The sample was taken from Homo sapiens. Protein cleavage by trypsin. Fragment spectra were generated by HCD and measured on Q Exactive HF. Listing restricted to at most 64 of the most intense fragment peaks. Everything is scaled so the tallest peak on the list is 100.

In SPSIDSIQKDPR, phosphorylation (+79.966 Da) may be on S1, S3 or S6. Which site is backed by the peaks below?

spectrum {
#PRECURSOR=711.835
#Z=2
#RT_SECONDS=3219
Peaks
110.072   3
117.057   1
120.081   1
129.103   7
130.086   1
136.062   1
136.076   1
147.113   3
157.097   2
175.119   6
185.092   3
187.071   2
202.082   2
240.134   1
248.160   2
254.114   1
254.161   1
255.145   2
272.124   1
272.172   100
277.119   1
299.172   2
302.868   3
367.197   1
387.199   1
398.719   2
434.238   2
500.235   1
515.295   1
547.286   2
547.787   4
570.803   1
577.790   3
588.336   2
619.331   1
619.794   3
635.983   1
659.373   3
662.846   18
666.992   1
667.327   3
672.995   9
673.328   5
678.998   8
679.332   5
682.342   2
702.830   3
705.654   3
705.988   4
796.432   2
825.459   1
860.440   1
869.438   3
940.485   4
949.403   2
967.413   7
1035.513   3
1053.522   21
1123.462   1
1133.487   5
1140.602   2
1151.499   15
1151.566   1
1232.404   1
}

The modified residue is S6: SPSIDS(ph)IQKDPR. Ion evidence (b3 at 272.124 and b5 at 500.235) fits S6, not S3. Take b2 at 185.092, b3 at 272.124 and y10 2+ at 619.794: this evidence fits S6 and not S1.

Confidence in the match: 99%
Fragment assignments:
157.097: a2
175.119: y1
185.092: b2
254.114: b3-H2O
254.161: y2-H2O
255.145: y2-NH3
272.124: b3
272.172: y2
367.197: b4-H2O
387.199: y3
500.235: b5
515.295: y4
570.803: y10-H3PO4 2+
619.331: y11-H3PO4 2+
619.794: y10 2+
662.846: precursor-H3PO4 2+
682.342: b7-H3PO4
702.830: precursor-H2O 2+
825.459: y7-H3PO4
940.485: y8-H3PO4
1053.522: b10-H3PO4
1133.487: b10-H2O
1140.602: y10-H3PO4
1151.499: b10